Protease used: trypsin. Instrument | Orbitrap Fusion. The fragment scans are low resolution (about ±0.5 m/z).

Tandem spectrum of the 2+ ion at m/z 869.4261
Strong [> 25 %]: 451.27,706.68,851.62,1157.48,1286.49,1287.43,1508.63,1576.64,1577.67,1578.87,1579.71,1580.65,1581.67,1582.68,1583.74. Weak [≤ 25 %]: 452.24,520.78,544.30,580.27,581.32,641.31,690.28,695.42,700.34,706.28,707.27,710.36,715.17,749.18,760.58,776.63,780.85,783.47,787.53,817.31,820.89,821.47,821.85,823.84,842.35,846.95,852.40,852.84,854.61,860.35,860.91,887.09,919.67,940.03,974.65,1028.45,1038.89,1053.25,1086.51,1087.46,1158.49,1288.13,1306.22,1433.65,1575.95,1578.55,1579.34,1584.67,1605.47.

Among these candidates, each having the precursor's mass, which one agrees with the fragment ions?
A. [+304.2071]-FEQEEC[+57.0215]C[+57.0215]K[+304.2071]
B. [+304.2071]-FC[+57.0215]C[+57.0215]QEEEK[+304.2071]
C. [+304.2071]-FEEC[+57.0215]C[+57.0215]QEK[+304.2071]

[+304.2071]-FEEC[+57.0215]C[+57.0215]QEK[+304.2071], candidate C. Matched b and y ion counts: 6 for A, 6 for B and 8 for C.

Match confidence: 99%
Peak labels: 451.27 y(1)+, 580.27 y(2)+, 1028.45 y(5)+, 1157.48 y(6)+, 1286.49 y(7)+, 452.24 b(1)+, 581.32 b(2)+, 710.36 b(3)+, 1287.43 b(7)+, 842.35 a(4)+, 860.35 prec-H2O++